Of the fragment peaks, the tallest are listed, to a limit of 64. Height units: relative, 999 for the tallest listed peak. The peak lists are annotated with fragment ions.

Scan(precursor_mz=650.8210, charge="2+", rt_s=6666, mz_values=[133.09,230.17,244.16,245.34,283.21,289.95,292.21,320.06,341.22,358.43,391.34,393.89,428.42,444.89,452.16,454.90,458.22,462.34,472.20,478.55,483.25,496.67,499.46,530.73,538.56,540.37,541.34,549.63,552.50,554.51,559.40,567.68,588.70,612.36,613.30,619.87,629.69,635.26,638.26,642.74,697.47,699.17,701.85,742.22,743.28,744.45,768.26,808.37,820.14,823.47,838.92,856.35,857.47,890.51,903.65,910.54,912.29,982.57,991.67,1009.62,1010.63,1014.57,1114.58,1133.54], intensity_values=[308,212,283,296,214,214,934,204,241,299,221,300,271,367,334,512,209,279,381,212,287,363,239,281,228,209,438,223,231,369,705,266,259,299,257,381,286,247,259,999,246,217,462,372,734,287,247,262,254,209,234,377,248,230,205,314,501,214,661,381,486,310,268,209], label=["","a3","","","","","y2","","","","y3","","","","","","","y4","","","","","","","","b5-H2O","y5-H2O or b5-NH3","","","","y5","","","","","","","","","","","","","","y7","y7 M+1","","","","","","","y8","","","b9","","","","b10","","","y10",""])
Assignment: SVAWNPSPAVC(cam)L - 0.99
Chemical formula: C58H89N15O17S | Theoretical neutral mass: 1299.6282 Da | Bonds covered: 7 of 11 | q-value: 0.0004 | Protein: Ribosome biogenesis protein BOP1 (BOP1, Q14137) | Peptide ends: one end was not made by the enzyme | Order not shown by the fragments: S1-V2, A3-W4, P6-S7, C11-L12

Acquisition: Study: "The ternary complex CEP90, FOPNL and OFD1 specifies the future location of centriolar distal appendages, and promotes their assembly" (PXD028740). The origin of the sample is Homo sapiens. BioID proximity labelling with FOPNL as bait was used to find proteins near the centrosomal pool of FOPNL in human cells. Centrosome-nucleus complexes from Flp-In HEK293 cells expressing myc-BirA-FOPNL or myc-BirA alone were purified on streptavidin and analysed by label-free LC-MS/MS, with 2 and 3 replicates respectively. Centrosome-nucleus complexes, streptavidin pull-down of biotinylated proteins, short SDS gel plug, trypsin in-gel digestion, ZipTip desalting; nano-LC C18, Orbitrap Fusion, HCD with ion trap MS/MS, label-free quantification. The sample: strain: HEK293 Flp-In T-REx; material: centrosome-nucleus complexes; extract: streptavidin pull-down (BioID). The proteins had been digested by trypsin. Which instrument and fragmentation? Orbitrap Fusion and CID. Expect fragment mass errors of up to 0.5 m/z.